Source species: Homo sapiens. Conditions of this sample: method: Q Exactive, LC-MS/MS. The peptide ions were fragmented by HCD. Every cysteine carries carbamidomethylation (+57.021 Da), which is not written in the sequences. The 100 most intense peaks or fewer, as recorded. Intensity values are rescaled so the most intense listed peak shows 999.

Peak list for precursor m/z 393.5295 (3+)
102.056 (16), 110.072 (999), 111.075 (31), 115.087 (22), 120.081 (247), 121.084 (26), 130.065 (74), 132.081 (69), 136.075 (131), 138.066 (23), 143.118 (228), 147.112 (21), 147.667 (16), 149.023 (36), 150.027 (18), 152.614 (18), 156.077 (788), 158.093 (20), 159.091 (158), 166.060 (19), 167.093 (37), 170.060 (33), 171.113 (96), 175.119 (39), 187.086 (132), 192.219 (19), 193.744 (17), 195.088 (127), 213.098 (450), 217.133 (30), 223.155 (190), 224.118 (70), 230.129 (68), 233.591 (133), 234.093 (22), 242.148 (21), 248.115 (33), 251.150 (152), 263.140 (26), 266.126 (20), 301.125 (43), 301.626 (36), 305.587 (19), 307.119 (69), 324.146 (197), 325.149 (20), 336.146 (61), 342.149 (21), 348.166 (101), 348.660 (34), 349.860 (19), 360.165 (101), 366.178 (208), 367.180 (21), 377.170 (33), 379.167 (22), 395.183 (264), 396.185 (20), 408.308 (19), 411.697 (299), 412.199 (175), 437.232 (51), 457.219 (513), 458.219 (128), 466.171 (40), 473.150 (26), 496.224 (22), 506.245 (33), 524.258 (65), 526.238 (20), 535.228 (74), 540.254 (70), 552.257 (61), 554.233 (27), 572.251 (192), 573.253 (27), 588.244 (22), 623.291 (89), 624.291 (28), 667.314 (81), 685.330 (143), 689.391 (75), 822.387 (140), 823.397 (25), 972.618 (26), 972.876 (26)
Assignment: VAWHIDPFGH
How sure: near certain, 99%
Modifications: none
Formula: C57H75N15O13
Precursor error: -0.2 ppm
Protein: Lysosomal alpha-mannosidase (MAN2B1, O00754)
Organism: Homo sapiens
Precursor neutral mass: 1177.567 Da
Order not fixed by the main ion series: none
Fragment matches: 156.077 y1, 213.098 y2, 360.165 y3, 457.219 y4, 572.251 y5, 685.330 y6, 822.387 y7, 411.697 y7(2+), 540.254 y9(2+), 171.113 b2, 138.066 y1-H2O, 195.088 y2-H2O, 554.233 y5-H2O, 667.314 y6-H2O, 143.118 a2, 223.155 int. HI-CO, 251.150 int. HI, 324.146 int. WH, 366.178 int. HID, 395.183 int. AWH, 437.232 int. WHI, 552.257 int. WHID, 110.072 H immonium, 120.081 F immonium, 159.091 W immonium, 111.075 H immonium isotope, 121.084 F immonium isotope, 325.149 int. WH isotope, 367.180 int. HID isotope, 396.185 int. AWH isotope, 412.199 y7(2+) isotope, 458.219 y4 isotope, 573.253 y5 isotope, 823.397 y7 isotope